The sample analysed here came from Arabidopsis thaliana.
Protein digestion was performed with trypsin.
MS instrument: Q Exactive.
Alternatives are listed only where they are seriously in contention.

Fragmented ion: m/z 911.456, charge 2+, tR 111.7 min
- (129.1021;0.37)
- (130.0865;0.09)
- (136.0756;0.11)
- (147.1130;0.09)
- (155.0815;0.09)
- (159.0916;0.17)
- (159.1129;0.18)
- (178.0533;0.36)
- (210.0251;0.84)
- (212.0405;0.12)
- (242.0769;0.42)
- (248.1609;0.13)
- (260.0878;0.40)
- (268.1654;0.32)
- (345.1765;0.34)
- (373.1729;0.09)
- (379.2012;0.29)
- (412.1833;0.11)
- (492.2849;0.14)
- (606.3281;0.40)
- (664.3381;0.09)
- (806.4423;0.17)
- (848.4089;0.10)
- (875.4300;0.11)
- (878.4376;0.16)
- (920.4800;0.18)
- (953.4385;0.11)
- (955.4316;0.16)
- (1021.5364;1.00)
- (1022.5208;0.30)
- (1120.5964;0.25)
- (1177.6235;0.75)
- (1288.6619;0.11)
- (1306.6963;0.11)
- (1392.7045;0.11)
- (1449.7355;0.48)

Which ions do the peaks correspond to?
y1 (147.1130), y2 (248.1609), y3 (379.2012), y4 (492.2849), y5 (606.3281), y7 (806.4423), y8 (920.4800), y9 (1021.5364), y10 (1120.5964), y11 (1177.6235), y13 (1392.7045), y14 (1449.7355), b3 (260.0878), b4 (373.1729), y1-H2O (129.1021), y1-NH3 (130.0865), y12-NH3 (1288.6619), b3-H2O (242.0769), b5-H2O (412.1833), a4 (345.1765)

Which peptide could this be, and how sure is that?
1. DSGIGSQGVTNSINLMTK (0.99)

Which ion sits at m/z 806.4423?
The signal at m/z 806.4423 corresponds to y7, namely the last 7 residues (SINLMTK), charge 1+.